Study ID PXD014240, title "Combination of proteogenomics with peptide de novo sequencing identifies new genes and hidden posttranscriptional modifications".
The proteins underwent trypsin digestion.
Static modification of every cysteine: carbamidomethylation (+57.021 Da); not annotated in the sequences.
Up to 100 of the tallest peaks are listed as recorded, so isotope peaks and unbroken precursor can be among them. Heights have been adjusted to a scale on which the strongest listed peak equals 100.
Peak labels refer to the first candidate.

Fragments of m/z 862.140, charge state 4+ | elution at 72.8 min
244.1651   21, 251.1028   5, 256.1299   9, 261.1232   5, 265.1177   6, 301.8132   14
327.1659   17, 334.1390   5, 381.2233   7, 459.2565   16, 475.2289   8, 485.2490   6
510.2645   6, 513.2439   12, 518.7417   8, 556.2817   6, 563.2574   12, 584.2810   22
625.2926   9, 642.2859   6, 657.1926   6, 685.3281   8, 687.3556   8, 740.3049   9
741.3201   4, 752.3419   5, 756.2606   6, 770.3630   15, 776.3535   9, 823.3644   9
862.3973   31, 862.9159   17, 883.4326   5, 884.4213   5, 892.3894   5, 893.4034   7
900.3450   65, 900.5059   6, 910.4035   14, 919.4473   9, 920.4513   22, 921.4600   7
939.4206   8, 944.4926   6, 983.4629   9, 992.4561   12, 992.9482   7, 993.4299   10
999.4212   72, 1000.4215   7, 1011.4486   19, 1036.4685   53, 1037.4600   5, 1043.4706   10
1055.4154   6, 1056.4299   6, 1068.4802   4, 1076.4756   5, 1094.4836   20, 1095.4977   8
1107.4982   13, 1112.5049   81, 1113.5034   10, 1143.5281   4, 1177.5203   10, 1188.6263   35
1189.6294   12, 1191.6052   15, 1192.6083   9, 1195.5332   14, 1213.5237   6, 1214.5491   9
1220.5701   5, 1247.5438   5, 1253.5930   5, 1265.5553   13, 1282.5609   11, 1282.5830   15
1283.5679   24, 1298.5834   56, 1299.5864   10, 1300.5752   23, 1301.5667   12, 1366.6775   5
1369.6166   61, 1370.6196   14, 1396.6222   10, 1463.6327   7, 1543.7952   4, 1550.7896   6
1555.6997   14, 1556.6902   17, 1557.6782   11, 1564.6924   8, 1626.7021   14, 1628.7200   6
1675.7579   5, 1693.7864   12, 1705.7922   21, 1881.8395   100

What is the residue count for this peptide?
30 residues long.

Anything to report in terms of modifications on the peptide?
No reportable modification.

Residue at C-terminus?
Lysine (K).

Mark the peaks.
244.1651 → y2+ +PK
381.2233 → y3+ +H
510.2645 → y4+ +E
625.2926 → y5+ +D
900.3450 → y7+ +CD
999.4212 → y8+ +V
1298.5834 → y10+ +WL
1369.6166 → y11+ +A
1555.6997 → y12+ +W
1881.8395 → y16+
563.2574 → b5+
823.3644 → b7+ +PY
910.4035 → b8+ +S
1011.4486 → b9+ +T
1112.5049 → b10+ +T
1300.5752 → b12+ +TS
1463.6327 → b13+ +Y
1564.6924 → b14+ +T
892.3894 → b8-H2O+
993.4299 → b9-H2O+
1094.4836 → b10-H2O+
1195.5332 → b11-H2O+
1282.5609 → b12-H2O+
1283.5679 → b12-NH3+
642.2859 → b12-NH3++
251.1028 → int(YS)
256.1299 → int(PSA)
261.1232 → int(PY)
265.1177 → int(YT)
327.1659 → int(PSAA)
513.2439 → int(PSAAW)
584.2810 → int(PSAAWA)
1000.4215 → y8+ isotope
1113.5034 → b10+ isotope
1299.5864 → y10+ isotope
1370.6196 → y11+ isotope
1556.6902 → y12+ isotope

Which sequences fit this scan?
1. ADYGRPYSTTTSYTPSAAWAWLVCDDEHPK - 99%
Likely interfering peptide: VEEGQTYHVPLLLAPYSYSTYR, 3+, precursor 862.77. Ions: y6+ 776.3535, y7+ 939.4206, y8+ 1036.4685, b9+ 1043.4706